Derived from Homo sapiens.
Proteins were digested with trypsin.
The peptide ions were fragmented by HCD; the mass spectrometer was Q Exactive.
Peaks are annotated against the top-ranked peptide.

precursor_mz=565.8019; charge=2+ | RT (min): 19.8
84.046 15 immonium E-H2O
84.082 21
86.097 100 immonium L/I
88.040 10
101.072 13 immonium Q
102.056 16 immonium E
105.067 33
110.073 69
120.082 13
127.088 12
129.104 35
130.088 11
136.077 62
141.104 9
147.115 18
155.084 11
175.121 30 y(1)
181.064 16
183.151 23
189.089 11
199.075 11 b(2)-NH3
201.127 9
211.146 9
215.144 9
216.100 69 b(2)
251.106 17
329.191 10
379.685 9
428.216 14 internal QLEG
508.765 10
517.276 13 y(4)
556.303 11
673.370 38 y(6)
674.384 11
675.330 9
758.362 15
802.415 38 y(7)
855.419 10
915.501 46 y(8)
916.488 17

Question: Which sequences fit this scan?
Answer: SQLEGVNVER - 99%

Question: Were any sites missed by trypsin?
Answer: The peptide contains none.

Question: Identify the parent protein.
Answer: Vacuolar protein sorting-associated protein 35 (VPS35, Q96QK1), residues 228 to 237.

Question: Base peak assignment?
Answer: The peak at m/z 86.097 is immonium L/I: the immonium ion of leucine or isoleucine.